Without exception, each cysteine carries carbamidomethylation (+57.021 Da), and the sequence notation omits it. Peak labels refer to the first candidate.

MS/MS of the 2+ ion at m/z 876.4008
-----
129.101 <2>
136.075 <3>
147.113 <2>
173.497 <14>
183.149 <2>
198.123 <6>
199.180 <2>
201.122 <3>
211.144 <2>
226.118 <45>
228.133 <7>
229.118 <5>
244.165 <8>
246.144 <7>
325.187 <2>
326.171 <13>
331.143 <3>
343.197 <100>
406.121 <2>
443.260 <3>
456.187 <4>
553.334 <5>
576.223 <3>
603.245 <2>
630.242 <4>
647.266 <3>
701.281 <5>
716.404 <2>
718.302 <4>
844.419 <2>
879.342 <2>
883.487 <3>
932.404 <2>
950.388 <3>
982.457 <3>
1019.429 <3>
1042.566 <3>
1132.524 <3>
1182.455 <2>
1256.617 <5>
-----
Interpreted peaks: imm. Y at 136.075, PI-CO internal at 183.149, PQ-CO internal at 198.123, PI internal at 211.144, PQ internal at 226.118, y2-H2O at 228.133, y2-NH3 at 229.118, y2 at 246.144, y3-H2O at 325.187, y3-NH3 at 326.171, CGL internal at 331.143, y3 at 343.197, b3 at 406.121, y5 at 553.334, b5 at 576.223, b6-NH3 at 630.242, b6 at 647.266, b7-NH3 at 701.281, y6 at 716.404, b7 at 718.302
Proposed peptides:
  NMCGLAACASYPIPQV (99%)
Mods: only the fixed ones
Elemental formula: C74H118N20O23S3
Precursor error: +1.7 ppm
Share of listed intensity explained: 75%
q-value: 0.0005
Protein match: Pro-cathepsin H (Ctsh, P49935)
Order not shown by the fragments: N1-C3, G4-L5, C8-S10, P12-I13, Q15-V16

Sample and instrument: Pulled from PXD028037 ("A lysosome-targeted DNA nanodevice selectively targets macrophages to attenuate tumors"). Material from Mus musculus was analysed. The protease used was trypsin. Measured on Orbitrap Fusion Lumos (HCD).